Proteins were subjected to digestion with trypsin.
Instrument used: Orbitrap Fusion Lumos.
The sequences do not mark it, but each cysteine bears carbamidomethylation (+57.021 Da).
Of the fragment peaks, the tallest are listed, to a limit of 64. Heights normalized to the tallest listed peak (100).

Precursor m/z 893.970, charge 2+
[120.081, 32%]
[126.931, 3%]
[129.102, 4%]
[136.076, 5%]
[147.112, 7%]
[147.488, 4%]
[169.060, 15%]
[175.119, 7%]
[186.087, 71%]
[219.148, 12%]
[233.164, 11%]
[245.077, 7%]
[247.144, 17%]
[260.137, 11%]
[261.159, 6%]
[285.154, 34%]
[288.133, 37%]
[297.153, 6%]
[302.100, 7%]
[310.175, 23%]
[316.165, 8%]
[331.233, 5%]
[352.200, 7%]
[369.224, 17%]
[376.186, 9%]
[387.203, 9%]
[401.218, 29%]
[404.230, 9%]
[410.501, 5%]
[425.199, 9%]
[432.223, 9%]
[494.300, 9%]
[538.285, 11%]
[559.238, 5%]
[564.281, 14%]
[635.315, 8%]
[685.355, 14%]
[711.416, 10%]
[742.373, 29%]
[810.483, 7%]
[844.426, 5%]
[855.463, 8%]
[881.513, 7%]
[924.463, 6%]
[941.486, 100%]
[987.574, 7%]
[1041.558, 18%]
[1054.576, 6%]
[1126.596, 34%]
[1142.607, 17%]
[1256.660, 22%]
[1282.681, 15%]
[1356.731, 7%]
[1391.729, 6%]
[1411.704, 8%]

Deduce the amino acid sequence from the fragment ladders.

Precursor m/z 893.970, charge 2+, neutral mass 1785.925 Da.

y ladder, read from the C-terminal end, beginning with water plus a proton (19.018):
y1 147.112: +128.094 = K
y2 310.175: +163.063 = Y
y3 425.199: +115.024 = D
y4 538.285: +113.086 = L/I
y5 685.355: +147.070 = F
y6 742.373: +57.018 = G
y7 855.463: +113.090 = L/I
y 1041.558: +186.095 = a gap that may be W, or S + V (this step gives no order)
y 1142.607: +101.049 = T
y 1256.660: +114.053 = N
From: last y ion; to: whole peptide (MH+); difference: 530.27 = a gap, not read here

b ladder, read from the N-terminal end, beginning with a proton (1.007):
b2 186.087: +185.080 = a gap that may be A + N, or G + Q (this step gives no order)
b3 285.154: +99.067 = V
b4 432.223: +147.069 = F

Between the cleavages of b 432.223 and y 1256.660, by the precursor mass: 99.06 = V

These singly charged ions give only part of the sequence: <gap 185.080>VFVNT<gap 186.095>LGFLDYK. Leu and Ile weigh the same, so both are written L.

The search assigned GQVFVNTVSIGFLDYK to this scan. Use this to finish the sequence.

185.080: GQ, 185.080 by calculation
186.095: VS, 186.100 by calculation
Whole peptide: calculated 1785.930 Da, measured 1785.925.

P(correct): 99%
Marked peaks: [(186.087, "b2+"), (285.154, "b3+"), (120.081, "imm(F)"), (742.373, "y6+"), (310.175, "y2+"), (1256.660, "y11+"), (1041.558, "y9+"), (1142.607, "y10+"), (247.144, "int(VF)"), (169.060, "b2-NH3+"), (685.355, "y5+"), (219.148, "int(VF-CO)"), (538.285, "y4+"), (233.164, "int(FL-CO)"), (376.186, "int(FLD)"), (404.230, "a4+"), (425.199, "y3+"), (432.223, "b4+"), (855.463, "y7+"), (147.112, "y1+"), (261.159, "int(FL)"), (136.076, "imm(Y)"), (129.102, "y1-H2O+")]